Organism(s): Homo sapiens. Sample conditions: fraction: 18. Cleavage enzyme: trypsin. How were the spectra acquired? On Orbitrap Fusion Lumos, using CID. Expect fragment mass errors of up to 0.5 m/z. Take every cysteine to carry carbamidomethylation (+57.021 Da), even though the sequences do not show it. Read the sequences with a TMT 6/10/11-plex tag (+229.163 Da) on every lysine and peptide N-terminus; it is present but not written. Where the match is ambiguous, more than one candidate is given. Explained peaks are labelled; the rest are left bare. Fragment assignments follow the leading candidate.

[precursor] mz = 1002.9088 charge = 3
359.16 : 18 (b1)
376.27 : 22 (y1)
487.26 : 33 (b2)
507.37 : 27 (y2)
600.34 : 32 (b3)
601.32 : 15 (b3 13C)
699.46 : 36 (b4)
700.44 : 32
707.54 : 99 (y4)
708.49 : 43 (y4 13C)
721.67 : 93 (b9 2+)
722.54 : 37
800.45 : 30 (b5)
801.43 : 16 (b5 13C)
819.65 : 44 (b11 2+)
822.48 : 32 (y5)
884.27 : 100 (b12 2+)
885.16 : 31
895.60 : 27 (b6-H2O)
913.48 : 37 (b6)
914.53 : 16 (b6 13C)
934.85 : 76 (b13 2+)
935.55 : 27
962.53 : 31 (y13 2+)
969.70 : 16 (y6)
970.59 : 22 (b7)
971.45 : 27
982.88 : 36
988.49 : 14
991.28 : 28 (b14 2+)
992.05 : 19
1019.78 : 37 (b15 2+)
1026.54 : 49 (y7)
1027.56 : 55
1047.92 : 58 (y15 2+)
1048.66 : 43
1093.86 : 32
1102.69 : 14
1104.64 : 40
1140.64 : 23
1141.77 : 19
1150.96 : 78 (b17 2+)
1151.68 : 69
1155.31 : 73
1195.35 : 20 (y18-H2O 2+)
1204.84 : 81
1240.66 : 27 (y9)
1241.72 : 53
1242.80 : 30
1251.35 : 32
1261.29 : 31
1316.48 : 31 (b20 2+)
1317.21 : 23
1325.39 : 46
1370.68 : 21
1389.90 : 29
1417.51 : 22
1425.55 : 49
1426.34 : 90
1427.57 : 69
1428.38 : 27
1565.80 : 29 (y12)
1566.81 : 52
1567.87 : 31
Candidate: EQIVTIGNKPVETIGFDSIMK
ID confidence: 0.99
Runners-up: n/a
Formula: C127[13C]12H231N28[15N]3O39S | Intensity explained: 49% | Bond coverage: 18 of 20 | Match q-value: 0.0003 | Protein's organism: Homo sapiens | Residues the ladder does not order: P10-V11, S18-I19